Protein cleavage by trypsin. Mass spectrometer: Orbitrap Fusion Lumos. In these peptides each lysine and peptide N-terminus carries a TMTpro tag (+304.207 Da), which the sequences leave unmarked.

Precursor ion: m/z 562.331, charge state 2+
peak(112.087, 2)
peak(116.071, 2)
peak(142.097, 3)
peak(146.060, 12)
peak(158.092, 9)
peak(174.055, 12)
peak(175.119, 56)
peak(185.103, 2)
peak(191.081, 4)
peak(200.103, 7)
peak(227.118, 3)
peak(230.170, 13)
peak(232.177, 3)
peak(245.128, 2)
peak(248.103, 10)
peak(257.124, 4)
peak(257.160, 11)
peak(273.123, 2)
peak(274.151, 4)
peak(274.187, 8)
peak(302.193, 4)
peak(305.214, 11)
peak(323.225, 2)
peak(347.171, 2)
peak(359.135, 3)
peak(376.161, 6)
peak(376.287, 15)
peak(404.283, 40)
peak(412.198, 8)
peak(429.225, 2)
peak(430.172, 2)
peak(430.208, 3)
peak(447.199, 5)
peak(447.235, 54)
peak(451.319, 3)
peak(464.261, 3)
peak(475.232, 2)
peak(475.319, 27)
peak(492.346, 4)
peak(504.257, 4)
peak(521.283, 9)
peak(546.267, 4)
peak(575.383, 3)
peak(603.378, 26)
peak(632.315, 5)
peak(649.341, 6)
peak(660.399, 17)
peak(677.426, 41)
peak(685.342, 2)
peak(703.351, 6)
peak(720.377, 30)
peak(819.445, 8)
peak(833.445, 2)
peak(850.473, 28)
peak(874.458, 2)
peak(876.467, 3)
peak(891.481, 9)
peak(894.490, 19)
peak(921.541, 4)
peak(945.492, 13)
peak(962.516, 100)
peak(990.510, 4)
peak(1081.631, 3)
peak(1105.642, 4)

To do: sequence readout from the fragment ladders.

Precursor m/z 562.331, charge 2+, neutral mass 1122.647 Da.

y series from the C-terminal end, starting value H2O + H+ (19.018):
y1 175.119: +156.101 = R
y2 274.187: +99.068 = V
y3 464.261: +190.074 = W(+3.99)
y4 521.283: +57.022 = G
y5 649.341: +128.058 = Q
y6 720.377: +71.036 = A
From the final y ion to the full peptide (MH+): 403.28 = V with the terminal +304.21

The b-ion series, read from the N-terminus, with a start of 1.007 (one proton):
b1 404.283: +403.276 = V with the terminal +304.21
b2 475.319: +71.036 = A
b3 603.378: +128.059 = Q
b4 660.399: +57.021 = G
b5 850.473: +190.074 = W(+3.99)
From: last b ion; to: whole peptide (MH+ - H2O); difference: 255.17 = a gap that may be R + V (this step gives no order)

For the matched peptide, VAQGW(kyn)VR, the calculated mass is 1122.647 Da.

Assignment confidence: 0.90
Explained peaks: y1 at 175.119; y3-NH3 at 447.235; b1 at 404.283; y6 at 720.377; b5 at 850.473; b2 at 475.319; b3 at 603.378; b4 at 660.399; a1 at 376.287; whole tag at 305.214; y2-NH3 at 257.160; int. GW(kyn) at 248.103; y1-NH3 at 158.092; y4 at 521.283; y2 at 274.187; int. AQ at 200.103; y5 at 649.341; y6-NH3 at 703.351; int. QGW(kyn) at 376.161; int. AQGW(kyn) at 447.199; y5-NH3 at 632.315; y4-NH3 at 504.257; int. AQG at 257.124; a3 at 575.383; y3 at 464.261; R-NH3 immonium at 112.087; int. GW(kyn)V at 347.171; b5-NH3 at 833.445; int. QGW(kyn)V at 475.232